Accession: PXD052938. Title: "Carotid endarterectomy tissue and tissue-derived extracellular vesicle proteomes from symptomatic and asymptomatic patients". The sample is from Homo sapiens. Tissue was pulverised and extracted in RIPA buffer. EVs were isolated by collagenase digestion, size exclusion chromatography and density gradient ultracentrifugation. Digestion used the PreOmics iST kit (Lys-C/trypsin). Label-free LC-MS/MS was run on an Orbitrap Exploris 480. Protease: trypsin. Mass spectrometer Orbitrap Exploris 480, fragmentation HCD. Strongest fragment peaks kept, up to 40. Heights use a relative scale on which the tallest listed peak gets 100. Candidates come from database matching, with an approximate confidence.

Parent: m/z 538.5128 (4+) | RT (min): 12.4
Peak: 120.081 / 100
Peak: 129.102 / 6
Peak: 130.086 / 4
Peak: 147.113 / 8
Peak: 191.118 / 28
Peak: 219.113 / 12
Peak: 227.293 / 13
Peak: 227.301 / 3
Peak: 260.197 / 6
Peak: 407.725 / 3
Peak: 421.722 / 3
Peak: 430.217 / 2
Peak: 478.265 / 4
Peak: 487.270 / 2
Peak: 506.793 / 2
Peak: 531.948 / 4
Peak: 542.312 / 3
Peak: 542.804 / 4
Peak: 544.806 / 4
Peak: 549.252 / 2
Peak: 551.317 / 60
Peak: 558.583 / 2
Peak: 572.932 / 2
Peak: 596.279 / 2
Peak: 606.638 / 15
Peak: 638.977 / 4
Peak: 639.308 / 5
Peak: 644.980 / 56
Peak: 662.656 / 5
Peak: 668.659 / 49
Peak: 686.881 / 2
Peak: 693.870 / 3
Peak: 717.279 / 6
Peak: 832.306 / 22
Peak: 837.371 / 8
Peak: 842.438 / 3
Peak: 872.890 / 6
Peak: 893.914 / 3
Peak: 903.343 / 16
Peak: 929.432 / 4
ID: FADSDQDRDPHRLNSHLK
Match probability: 0.90
Modified residues: none
Elemental formula: C90H139N31O31
Theoretical neutral mass: 2150.0253 Da
Precursor mass error: -1.5 ppm
Matched intensity: 73%
Bond coverage: 7 of 17
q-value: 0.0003
Organism: Homo sapiens
Neutral mass: 2150.022 Da
Order not shown by the fragments: S4-D7, R8-D9, P10-H16
What each peak is: 147.113 -> y1; 260.197 -> y2; 551.317 -> y9^2+; 686.881 -> y11^2+; 606.638 -> y15^3+; 644.980 -> y16^3+; 668.659 -> y17^3+; 219.113 -> b2; 129.102 -> y1-18; 130.086 -> y1-17; 542.312 -> y9-18^2+; 542.804 -> y9-17^2+; 191.118 -> a2; 120.081 -> Imm-F